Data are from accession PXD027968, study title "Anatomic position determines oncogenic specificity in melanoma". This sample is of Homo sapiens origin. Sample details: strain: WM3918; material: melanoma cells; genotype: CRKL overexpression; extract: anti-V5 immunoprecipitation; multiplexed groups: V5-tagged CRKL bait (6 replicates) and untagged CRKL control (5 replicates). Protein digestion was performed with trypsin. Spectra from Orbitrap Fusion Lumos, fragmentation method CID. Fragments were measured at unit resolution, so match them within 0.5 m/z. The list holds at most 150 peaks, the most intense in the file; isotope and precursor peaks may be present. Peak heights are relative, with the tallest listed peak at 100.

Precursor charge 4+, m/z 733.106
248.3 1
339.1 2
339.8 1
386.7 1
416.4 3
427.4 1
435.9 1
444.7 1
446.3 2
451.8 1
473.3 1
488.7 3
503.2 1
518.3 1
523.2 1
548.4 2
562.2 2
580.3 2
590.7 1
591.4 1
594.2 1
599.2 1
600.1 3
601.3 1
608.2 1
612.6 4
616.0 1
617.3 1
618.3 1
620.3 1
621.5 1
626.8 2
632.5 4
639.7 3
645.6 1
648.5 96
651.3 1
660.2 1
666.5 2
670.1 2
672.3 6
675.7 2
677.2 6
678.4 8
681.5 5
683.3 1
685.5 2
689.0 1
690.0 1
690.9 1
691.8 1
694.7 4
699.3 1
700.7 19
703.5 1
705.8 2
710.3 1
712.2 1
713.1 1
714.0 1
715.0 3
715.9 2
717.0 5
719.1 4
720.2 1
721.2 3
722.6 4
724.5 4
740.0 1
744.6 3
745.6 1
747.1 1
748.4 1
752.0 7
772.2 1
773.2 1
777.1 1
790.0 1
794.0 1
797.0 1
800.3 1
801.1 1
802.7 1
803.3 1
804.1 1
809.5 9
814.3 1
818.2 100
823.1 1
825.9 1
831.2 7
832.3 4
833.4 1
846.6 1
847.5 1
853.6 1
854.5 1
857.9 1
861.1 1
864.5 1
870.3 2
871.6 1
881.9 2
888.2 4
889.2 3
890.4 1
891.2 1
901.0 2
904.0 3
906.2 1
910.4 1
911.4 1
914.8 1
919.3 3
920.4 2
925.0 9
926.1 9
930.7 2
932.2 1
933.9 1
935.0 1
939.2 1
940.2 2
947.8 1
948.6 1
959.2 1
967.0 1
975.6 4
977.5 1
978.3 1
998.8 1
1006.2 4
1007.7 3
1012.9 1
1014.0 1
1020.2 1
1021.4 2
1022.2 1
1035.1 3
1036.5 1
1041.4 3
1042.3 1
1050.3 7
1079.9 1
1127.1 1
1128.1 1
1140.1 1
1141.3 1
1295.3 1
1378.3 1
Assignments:
m/z 700.7: b20+++
m/z 831.2: y8
m/z 677.2: y6
m/z 832.3: y8 iso1
m/z 580.3: y5
m/z 1021.4: b19++
Rank 1: (+229.16)-SGRGGNFGFGDSR(+28.03)GGGGNFGPGPGSNFR
Est. probability: 0.50
Not ruled out: (+229.16)-SGR(+28.03)GGNFGFGDSRGGGGNFGPGPGSNFR (0.30)
The site of the modification is ambiguous.